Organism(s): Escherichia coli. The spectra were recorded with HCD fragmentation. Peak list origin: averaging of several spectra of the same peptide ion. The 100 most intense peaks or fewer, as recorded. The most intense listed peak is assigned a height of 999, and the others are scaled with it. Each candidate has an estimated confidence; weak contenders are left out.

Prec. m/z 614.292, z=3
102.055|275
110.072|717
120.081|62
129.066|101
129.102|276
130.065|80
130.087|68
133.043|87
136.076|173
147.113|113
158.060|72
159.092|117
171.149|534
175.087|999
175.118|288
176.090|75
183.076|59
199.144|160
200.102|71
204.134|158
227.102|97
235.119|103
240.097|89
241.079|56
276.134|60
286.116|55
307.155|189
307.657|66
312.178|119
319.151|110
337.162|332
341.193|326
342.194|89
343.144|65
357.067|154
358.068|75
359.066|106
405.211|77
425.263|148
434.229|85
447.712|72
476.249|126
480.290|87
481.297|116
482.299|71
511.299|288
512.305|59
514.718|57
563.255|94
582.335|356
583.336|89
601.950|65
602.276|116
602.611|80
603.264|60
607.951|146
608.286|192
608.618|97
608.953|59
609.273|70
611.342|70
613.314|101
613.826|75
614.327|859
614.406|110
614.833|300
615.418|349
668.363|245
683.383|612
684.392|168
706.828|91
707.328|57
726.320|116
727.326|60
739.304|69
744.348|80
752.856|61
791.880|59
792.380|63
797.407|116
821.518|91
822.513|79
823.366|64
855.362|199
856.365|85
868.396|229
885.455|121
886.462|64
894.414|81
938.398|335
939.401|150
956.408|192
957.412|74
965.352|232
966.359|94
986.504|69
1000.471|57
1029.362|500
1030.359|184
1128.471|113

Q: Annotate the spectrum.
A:
- y1 +K, 147.113
- y2 +G, 204.134
- y3 +H, 341.193
- y5 +GI, 511.299
- y6 +A, 582.335
- y7 +T, 683.383
- y8 +W[Oxidation], 885.455
- y9 +T, 986.504
- y13²⁺, 752.856
- b2 +AQ, 200.102
- b3 +H, 337.162
- b5 +PE, 563.255
- b6 +Y, 726.320
- b7 +E, 855.362
- b8 +T, 956.408
- y1-H2O, 129.102
- y1-NH3, 130.087
- y13-NH3²⁺, 744.348
- b2-NH3, 183.076
- b3-H2O, 319.151
- b8-H2O, 938.398
- p-H2O³⁺, 608.286
- immonium E, 102.055
- immonium H, 110.072
- immonium Y, 136.076
- immonium W, 159.092
- y3+i, 342.194
- y5+i, 512.305
- y6+i, 583.336
- p-H2O³⁺+i, 608.618
- p-H2O³⁺+2i, 608.953
- y7+i, 684.392
- b6+i, 727.326
- b7+i, 856.365
- y8+i, 886.462
- b8-H2O+i, 939.401
- b8+i, 957.412

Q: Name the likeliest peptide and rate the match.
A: AQHPEYETW[Oxidation]TAGIHGK [confident, 99%]

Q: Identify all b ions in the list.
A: b2, b3, b5, b6, b7 and b8.

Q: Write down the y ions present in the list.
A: y1, y2, y3, y5, y6, y7, y8, y9 and y13.